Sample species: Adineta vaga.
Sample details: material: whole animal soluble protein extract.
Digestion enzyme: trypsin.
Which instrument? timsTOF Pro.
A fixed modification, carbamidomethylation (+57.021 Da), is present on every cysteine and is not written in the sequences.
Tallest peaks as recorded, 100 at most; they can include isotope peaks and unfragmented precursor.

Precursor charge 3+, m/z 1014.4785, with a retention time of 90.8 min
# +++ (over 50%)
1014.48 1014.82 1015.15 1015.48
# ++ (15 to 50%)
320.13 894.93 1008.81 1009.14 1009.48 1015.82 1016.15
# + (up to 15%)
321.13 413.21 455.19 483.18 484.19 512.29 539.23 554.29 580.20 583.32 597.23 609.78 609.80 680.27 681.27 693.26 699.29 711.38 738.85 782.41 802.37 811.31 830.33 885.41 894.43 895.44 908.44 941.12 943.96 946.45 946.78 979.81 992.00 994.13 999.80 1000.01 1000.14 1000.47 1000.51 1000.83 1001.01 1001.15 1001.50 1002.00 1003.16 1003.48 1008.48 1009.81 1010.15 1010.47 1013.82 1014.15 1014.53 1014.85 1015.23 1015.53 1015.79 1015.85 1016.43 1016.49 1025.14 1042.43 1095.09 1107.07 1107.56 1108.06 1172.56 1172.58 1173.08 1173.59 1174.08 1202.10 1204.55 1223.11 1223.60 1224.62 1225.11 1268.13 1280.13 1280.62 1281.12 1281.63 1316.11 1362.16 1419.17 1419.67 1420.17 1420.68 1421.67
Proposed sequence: GFDFNTM[Oxidation]NVLVALEQQSPDIAQAVHEK + an aluminium ion in place of three protons (+23.958 Da) (site open)
Confidence: 90%
Precursor neutral mass: 3040.414 Da
Fragment ions:
413.21 y3
512.29 y4
583.32 y5
711.38 y6
782.41 y7
554.29 y10²⁺
802.37 y14²⁺
894.43 y16²⁺
943.96 y17²⁺
1000.51 y18²⁺
1107.07 y20²⁺
1419.17 y25²⁺
946.45 y25³⁺
320.13 b3
1042.43 b9
885.41 y16-H2O²⁺
992.00 y18-NH3²⁺
811.31 b7-H2O
1008.48 parent-H2O³⁺
1008.81 parent-NH3³⁺
1014.48 parent³⁺
321.13 b3 M+1
894.93 y16²⁺ M+1
895.44 y16²⁺ M+2
946.78 y25³⁺ M+1
1001.01 y18²⁺ M+1
1009.14 parent-NH3³⁺ M+1
1009.48 parent-NH3³⁺ M+2
1009.81 parent-NH3³⁺ M+3
1014.82 parent³⁺ M+1
1015.15 parent³⁺ M+2
1015.48 parent³⁺ M+3
1107.56 y20²⁺ M+1
1108.06 y20²⁺ M+2
1419.67 y25²⁺ M+1
1420.17 y25²⁺ M+2
1420.68 y25²⁺ M+3